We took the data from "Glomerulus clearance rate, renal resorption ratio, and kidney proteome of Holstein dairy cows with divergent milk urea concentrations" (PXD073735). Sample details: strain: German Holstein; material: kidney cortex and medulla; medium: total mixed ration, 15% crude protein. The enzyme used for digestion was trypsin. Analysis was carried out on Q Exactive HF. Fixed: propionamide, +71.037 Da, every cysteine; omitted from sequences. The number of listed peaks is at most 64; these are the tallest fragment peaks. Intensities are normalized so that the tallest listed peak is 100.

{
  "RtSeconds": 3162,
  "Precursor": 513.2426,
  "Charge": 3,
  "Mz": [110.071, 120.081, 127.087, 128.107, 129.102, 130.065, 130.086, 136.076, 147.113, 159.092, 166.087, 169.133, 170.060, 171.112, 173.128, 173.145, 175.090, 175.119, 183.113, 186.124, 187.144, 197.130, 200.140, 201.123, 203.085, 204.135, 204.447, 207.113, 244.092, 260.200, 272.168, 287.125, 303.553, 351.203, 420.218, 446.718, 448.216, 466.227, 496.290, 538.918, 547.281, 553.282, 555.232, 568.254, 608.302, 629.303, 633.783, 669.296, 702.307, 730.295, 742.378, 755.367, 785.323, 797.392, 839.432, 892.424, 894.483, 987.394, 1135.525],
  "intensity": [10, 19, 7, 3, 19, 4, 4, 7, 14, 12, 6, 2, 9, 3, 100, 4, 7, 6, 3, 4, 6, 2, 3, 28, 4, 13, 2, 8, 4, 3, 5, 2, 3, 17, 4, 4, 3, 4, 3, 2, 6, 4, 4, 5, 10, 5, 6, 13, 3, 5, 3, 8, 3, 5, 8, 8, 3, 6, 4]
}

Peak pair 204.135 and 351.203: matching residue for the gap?
It works out to 147.068, which fits phenylalanine (F) (residue mass 147.068).

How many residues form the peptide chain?
14 residues.

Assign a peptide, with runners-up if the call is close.
SLAMNEHFAADFGK (prob. 0.99)

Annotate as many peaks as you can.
{"110.071": "Imm-H", "120.081": "Imm-F", "129.102": "y1-H2O", "130.086": "y1-NH3", "147.113": "y1", "173.128": "a2", "175.090": "int AM-CO", "183.113": "b2-H2O", "186.124": "y2-H2O", "201.123": "b2", "203.085": "int AM", "204.135": "y2", "244.092": "int NE", "351.203": "y3", "446.718": "y8 2+", "448.216": "y4-H2O", "466.227": "y4", "568.254": "y10 2+", "608.302": "y6", "633.783": "y11 2+", "669.296": "y12 2+", "755.367": "y7", "892.424": "y8", "1135.525": "y10"}

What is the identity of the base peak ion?
The ion observed at m/z 173.128 is a2. It represents the first 2 residues (SL), charge 1+, minus CO.

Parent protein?
Low-density lipoprotein receptor-related protein 2 (LRP2, F1N6H1), residues 4498 to 4511.

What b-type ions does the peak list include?
b2.

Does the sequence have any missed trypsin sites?
None.